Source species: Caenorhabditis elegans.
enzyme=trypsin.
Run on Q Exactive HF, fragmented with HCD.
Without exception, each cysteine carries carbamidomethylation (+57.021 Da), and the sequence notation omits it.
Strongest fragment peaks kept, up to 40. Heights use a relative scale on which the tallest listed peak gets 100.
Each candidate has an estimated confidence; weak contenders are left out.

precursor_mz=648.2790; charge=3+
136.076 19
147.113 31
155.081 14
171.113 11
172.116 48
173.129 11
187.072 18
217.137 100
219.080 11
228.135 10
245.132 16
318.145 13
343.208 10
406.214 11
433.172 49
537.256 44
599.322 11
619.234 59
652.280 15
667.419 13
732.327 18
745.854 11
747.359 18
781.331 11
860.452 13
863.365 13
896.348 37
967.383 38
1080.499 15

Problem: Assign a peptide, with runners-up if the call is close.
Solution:
  MIPGYDGEIADEDMCVK: firm, 99%

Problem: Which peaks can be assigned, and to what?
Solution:
ion	m/z
a2	217.137
int. PGYDGE	619.234
int. PGYD	433.172
y4	537.256
y8	967.383
y7	896.348
y1	147.113
imm(Y)	136.076
int. GE	187.072
b2	245.132
y5	652.280
int. PG	155.081
b8	863.365
int. PGY	318.145
y3	406.214
y6	781.331